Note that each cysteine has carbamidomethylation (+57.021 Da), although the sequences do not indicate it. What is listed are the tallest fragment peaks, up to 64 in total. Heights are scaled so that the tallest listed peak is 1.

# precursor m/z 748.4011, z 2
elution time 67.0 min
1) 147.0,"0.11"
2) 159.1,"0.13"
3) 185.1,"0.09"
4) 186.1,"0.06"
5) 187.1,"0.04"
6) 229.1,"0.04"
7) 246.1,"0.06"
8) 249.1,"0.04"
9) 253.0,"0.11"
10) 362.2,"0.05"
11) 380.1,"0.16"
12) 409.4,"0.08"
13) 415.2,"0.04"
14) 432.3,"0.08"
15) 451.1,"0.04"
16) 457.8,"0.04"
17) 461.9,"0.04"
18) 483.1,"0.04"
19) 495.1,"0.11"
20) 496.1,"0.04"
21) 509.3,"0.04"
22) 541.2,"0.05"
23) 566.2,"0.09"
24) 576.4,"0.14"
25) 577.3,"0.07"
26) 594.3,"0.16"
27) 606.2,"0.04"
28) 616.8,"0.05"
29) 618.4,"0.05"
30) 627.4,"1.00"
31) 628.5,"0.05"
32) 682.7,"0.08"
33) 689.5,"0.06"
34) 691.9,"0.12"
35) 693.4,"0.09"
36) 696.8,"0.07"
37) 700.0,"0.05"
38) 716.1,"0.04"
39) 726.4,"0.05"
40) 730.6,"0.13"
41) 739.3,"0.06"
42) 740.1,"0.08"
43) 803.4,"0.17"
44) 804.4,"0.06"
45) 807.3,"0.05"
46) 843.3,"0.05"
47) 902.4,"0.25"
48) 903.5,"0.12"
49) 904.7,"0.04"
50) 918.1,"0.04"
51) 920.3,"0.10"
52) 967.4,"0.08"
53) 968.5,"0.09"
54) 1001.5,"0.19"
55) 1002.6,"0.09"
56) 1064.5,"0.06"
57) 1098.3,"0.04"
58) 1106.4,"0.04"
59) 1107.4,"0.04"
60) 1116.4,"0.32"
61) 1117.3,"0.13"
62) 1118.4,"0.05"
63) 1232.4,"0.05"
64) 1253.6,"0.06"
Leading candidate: LEHDVVNIGSWVK [near certain]
Modified residues: none
Elemental formula: C68H106N18O20
Monoisotopic mass: 1494.7831 Da
Error: +3.1 ppm
Share of listed intensity explained: 66%
Cleavages seen: 11 of 12
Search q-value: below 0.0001
From protein: Transcription elongation factor GreA (greA, D6GRE1)
Organism: Filifactor alocis
Measured neutral mass: 1494.788 Da
Assigned peaks: 147.0 y1 | 159.1 W immonium | 229.1 y2-NH3 | 246.1 y2 | 362.2 b3-H2O | 380.1 b3 | 415.2 y3-NH3 | 432.3 y3 | 495.1 b4 | 496.1 b4 M+1 | 566.2 a5 | 576.4 y5 or b5-H2O | 594.3 b5 | 627.4 y11^2 | 689.5 y6 | 691.9 y12^2 | 693.4 b6 | 803.4 y7 | 804.4 y7 M+1 | 807.3 b7 | 902.4 y8 or b8-H2O | 920.3 b8 | 1001.5 y9 | 1002.6 y9 M+1 | 1064.5 b10 | 1116.4 y10 | 1117.3 y10 M+1 | 1232.4 b11-H2O | 1253.6 y11

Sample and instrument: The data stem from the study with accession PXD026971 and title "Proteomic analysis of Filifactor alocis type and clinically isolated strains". Organism: Filifactor alocis. The sample: material: cells; medium: fastidious anaerobe agar; time: 3 days; extract: tryptic digest (PreOmics iST). Proteolysis: trypsin. Spectra were acquired by HCD fragmentation; the instrument was Orbitrap Fusion. Fragment masses are of low resolution, good to about 0.5 m/z.